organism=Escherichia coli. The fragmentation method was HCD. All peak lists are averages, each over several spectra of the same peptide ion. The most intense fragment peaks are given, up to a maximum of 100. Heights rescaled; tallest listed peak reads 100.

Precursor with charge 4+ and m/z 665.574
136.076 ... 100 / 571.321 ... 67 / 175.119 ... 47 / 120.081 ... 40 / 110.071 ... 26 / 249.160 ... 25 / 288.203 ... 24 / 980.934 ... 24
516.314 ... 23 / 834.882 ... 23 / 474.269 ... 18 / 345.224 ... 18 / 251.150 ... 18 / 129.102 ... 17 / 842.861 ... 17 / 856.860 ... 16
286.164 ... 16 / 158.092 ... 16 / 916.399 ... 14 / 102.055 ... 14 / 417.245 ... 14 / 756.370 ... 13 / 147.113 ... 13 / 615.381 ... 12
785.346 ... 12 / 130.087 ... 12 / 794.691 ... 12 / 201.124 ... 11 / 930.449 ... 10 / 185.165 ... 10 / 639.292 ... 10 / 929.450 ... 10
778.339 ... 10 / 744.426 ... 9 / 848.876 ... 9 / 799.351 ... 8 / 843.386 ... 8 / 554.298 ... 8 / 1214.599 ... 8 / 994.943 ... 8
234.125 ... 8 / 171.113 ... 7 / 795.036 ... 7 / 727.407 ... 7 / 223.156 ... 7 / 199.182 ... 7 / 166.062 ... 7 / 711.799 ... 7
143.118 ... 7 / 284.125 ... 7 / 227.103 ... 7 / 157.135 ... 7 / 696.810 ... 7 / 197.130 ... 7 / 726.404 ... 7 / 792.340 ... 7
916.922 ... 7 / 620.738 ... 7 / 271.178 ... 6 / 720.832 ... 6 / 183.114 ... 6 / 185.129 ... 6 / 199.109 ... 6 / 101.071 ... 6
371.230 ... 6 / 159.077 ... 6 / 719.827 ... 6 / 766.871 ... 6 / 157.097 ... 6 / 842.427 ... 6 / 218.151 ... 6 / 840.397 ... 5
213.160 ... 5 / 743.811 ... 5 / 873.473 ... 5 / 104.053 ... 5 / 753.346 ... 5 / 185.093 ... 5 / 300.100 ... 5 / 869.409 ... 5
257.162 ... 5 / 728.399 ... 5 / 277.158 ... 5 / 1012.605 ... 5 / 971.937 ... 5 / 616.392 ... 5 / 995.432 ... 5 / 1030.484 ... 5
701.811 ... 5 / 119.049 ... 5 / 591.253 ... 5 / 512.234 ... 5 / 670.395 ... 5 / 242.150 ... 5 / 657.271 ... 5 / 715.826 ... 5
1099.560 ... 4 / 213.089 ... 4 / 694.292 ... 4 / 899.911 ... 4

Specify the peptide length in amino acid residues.
A total of 22 residues.

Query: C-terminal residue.
R (arginine).

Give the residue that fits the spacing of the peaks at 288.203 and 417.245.
For a gap of 129.042, the match is glutamate (E), with residue mass 129.043.

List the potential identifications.
  LHNM(ox)EELFGEVM(carb)VPTEEVVEIR 98%

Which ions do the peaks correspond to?
Imm-E (102.055), Imm-M (104.053), Imm-H (110.071), Imm-F (120.081), y1-NH3 (158.092), y1 (175.119), a2 (223.156), b2 (251.150), y2-NH3 (271.178), y2 (288.203), y3 (417.245), y4 (516.314), y5 (615.381), y5+i (616.392), y6 (744.426), b14^2 (843.386), y7 (873.473)

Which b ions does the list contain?
b2 and b14.

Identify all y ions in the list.
y1, y2, y3, y4, y5, y6 and y7.

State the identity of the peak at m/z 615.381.
The peak at m/z 615.381 is assigned to y5, which represents the last 5 residues (VVEIR), charge 1+.